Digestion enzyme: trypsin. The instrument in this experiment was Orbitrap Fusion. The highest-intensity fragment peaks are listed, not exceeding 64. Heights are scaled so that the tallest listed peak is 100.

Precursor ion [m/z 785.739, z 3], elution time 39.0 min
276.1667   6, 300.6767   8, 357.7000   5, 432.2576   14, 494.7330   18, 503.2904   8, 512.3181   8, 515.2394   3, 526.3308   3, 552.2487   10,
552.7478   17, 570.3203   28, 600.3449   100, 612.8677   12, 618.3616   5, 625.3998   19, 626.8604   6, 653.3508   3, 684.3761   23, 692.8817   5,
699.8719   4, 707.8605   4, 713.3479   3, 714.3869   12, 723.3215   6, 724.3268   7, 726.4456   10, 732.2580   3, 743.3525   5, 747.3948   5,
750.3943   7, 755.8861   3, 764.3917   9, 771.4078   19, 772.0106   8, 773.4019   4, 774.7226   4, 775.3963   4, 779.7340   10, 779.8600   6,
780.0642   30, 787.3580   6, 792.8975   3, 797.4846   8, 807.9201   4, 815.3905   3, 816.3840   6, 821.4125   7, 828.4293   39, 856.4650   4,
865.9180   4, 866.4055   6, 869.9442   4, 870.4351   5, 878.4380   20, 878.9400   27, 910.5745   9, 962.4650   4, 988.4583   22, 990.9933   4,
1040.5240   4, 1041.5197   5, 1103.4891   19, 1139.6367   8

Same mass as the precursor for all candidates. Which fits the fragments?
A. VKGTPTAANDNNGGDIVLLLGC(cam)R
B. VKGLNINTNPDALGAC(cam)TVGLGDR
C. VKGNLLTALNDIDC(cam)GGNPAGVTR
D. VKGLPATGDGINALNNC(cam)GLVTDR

C, which is VKGNLLTALNDIDC(cam)GGNPAGVTR.

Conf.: 99%
What each peak is:
276.1667	y2
432.2576	y4
503.2904	y5
600.3449	y6
300.6767	y6^2+
714.3869	y7
357.7000	y7^2+
771.4078	y8
828.4293	y9
988.4583	y10
494.7330	y10^2+
1103.4891	y11
552.2487	y11^2+
723.3215	y14^2+
779.8600	y15^2+
815.3905	y16^2+
865.9180	y17^2+
512.3181	b5
625.3998	b6
726.4456	b7
797.4846	b8
910.5745	b9
1139.6367	b11
570.3203	b11^2+
626.8604	b12^2+
684.3761	b13^2+
764.3917	b14^2+
792.8975	b15^2+
821.4125	b16^2+
878.4380	b17^2+
962.4650	b19^2+
990.9933	b20^2+
1040.5240	b21^2+
618.3616	b12-17^2+
755.8861	b14-17^2+
779.7340	parent-18^3+
780.0642	parent-17^3+
878.9400	b17^2+ iso1